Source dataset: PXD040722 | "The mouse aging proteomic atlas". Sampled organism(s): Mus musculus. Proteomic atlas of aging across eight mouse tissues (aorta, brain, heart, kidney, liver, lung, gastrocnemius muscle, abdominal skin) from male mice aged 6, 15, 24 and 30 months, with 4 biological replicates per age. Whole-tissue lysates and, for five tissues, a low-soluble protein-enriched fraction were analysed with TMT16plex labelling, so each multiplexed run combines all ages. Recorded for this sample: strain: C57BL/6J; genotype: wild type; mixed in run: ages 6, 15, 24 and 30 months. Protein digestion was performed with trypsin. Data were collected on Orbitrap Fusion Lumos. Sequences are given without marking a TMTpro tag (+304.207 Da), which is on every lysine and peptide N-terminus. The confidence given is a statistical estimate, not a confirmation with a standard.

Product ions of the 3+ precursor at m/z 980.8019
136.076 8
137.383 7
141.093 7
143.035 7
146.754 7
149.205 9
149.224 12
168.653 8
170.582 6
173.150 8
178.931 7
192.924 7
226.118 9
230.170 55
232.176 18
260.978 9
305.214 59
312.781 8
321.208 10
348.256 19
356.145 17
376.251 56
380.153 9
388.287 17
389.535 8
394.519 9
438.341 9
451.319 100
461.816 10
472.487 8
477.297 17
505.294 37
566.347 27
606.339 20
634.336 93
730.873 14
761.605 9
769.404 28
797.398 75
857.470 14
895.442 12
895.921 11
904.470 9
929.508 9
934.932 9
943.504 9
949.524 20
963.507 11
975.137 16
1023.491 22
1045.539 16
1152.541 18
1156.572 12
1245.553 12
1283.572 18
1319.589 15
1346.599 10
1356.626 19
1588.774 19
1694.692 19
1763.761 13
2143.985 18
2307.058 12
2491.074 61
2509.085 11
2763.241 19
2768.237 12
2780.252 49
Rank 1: AEEYPEEAEEREESTSGFDK (almost certain, 99%)
Mods: only the fixed ones
Chemical formula: C113[13C]14H192N26[15N]4O49
Matched intensity: 51%
Species: Mus musculus
Observed mass: 2939.384 Da
Order not shown by the fragments: P5-E6, A8-E9, E10-E13, S14-T15, S16-F18
Assignments:
136.076	Y immonium
305.214	cleaved tag
348.256	a1
356.145	internal PEE
376.251	b1
451.319	y1
477.297	a2
505.294	b2
566.347	y2
606.339	a3
634.336	b3
769.404	a4
797.398	b4
857.470	y5
1023.491	b6
1045.539	y7
1152.541	b7
1156.572	y8-H2O
1588.774	y11
2143.985	y16
2307.058	y17